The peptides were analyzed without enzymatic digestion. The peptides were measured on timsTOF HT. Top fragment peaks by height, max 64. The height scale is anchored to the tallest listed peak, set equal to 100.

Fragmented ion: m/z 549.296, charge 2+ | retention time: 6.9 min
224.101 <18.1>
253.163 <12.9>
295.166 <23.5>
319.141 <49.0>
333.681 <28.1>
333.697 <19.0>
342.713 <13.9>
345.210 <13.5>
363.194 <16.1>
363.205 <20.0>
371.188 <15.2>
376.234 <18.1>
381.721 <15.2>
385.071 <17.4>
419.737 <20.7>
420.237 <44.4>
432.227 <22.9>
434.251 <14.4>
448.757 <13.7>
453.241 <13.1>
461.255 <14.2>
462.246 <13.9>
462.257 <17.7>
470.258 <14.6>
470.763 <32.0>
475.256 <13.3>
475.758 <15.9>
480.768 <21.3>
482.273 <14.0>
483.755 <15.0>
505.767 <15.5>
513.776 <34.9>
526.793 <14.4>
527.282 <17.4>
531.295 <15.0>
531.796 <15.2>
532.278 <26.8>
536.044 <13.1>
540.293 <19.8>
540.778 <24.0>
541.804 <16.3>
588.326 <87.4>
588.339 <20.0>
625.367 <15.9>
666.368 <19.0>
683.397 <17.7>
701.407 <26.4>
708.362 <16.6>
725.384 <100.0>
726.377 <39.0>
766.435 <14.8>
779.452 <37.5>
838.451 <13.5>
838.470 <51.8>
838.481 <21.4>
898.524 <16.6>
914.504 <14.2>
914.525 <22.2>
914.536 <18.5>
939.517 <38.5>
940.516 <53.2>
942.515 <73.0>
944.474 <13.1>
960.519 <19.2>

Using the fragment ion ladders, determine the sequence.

Precursor (2+) at m/z 549.296: neutral mass 1096.577 Da.

Start at 19.018 (water plus a proton) and follow the y series from the C-terminus:
y2 319.141: +300.123 = perhaps H + Y, or N + W (order unknown)
y3 432.227: +113.086 = L/I
y4 588.326: +156.099 = R
y5 725.384: +137.058 = H
y6 838.470: +113.086 = L/I
y7 939.517: +101.047 = T
MH+ - last y ion: 158.07 = perhaps A + S, or G + T (order unknown)

The b-ion series, read from the N-terminus, with a start of 1.007 (one proton):
b? 666.368: +665.361 = residues not identified by this step
b? 779.452: +113.084 = L/I
b? 942.515: +163.063 = Y
Spacing between the final b ion and MH+ minus water: 137.06 = H

Together the steps give (158.07 Da)TLHRLYH, with each open stretch written as its mass. L is written for L/I.

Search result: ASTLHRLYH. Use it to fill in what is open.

158.07 Da is AS, whose residues add up to 158.069.
Total: 1096.578 Da calculated, 1096.577 Da from the precursor.

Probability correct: 99%
Assignments: 319.14 y2, 363.19 y5++, 381.72 b7-NH3++, 419.74 y6++, 432.23 y3, 461.26 y7-H2O++, 470.26 y7++, 513.78 y8++, 540.29 prec-H2O++, 540.78 prec-NH3++, 588.33 y4, 666.37 b6, 708.36 y5-NH3, 725.38 y5, 779.45 b7, 838.47 y6, 914.53 a8, 939.52 y7, 942.52 b8